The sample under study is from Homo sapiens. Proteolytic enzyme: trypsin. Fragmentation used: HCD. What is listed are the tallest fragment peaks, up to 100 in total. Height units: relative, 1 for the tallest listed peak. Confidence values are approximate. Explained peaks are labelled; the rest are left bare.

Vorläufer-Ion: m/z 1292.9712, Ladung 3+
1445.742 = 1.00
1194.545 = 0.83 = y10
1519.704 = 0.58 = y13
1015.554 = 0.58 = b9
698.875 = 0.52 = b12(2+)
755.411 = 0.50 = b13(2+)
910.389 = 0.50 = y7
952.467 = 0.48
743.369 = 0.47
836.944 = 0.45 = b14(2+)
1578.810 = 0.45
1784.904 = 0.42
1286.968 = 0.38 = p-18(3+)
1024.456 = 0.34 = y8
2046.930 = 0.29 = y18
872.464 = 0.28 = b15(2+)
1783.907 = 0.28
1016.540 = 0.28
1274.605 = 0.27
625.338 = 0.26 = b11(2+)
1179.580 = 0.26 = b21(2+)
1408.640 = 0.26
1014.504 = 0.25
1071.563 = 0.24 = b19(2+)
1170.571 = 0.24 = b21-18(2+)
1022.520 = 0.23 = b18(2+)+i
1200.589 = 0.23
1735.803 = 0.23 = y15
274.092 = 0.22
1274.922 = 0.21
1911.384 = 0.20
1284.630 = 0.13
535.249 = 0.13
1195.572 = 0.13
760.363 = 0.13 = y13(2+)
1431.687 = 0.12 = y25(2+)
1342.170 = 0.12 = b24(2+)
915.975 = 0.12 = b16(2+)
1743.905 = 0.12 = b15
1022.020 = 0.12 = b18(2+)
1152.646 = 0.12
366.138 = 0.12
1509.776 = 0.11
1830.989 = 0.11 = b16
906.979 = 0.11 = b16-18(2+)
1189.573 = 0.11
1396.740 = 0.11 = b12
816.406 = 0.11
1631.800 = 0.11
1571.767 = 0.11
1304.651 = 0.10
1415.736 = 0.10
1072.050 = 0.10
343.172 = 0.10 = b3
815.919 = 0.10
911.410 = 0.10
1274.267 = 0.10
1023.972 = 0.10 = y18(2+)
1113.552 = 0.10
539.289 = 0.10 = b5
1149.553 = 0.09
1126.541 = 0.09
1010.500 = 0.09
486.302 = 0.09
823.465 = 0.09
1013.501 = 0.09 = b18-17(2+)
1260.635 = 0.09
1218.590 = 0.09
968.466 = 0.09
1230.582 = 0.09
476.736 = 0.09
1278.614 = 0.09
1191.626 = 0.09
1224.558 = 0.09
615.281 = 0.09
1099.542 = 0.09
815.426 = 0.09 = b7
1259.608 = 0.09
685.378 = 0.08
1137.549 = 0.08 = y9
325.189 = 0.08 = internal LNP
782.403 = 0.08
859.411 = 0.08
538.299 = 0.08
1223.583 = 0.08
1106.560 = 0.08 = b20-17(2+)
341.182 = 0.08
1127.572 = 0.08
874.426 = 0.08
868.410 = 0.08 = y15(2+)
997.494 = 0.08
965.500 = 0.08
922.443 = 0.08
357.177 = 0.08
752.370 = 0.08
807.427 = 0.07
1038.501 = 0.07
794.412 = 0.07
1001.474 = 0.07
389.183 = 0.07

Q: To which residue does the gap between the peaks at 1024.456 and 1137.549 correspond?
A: Gap of 113.093 observed, consistent with residue mass 113.084 for leucine or isoleucine (L/I).

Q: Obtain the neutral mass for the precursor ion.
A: It comes to 3875.892 Da, via (m/z − 1.00728) × 3.

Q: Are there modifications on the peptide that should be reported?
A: No modification to report.

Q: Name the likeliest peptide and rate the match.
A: EGRPVYISLPHFLYASPDVSEPIDGLNPNEEEHR, 0.99

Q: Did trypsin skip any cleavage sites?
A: No.

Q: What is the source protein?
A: Platelet glycoprotein 4 (CD36, P16671), residues 335 to 368.

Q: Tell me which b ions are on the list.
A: b3, b5, b7, b9, b11, b12, b13, b14, b15, b16, b18, b19, b21 and b24.